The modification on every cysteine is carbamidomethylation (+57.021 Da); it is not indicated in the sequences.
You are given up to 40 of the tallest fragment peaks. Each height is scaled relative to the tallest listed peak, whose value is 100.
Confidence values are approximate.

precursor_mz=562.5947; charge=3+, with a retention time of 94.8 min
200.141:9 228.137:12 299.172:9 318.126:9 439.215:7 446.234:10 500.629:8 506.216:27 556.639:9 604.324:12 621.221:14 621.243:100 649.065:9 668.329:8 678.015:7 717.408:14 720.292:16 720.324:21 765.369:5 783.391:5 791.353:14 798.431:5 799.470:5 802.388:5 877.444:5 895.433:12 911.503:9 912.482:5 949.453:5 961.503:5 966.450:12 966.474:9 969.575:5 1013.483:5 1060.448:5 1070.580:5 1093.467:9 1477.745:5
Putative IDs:
- NLAFFSTNAVDGNCR, 0.99
Modified residues: only the fixed ones | Formula: C71H108N22O24S | Monoisotopic mass: 1684.7628 Da | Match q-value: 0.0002 | Protein: Sodium/potassium-transporting ATPase subunit alpha (D915_004496, A0A4E0RTP8) | Precursor neutral mass: 1684.762 Da
Matched peaks: a2 (200.141) | b2 (228.137) | b3 (299.172) | y2-NH3 (318.126) | b4 (446.234) | y4 (506.216) | y5 (621.243) | y6 (720.324) | y7 (791.353) | b8 (895.433) | b9-NH3 (949.453) | b9 (966.474) | y10 (1093.467)

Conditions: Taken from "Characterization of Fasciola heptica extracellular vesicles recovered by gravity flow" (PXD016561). Sample from Fasciola hepatica. The sample: material: extracellular vesicles from excretory-secretory products; time: adult stage, 5 h culture; extract: gravity flow dialysis isolation. Digestion enzyme: trypsin.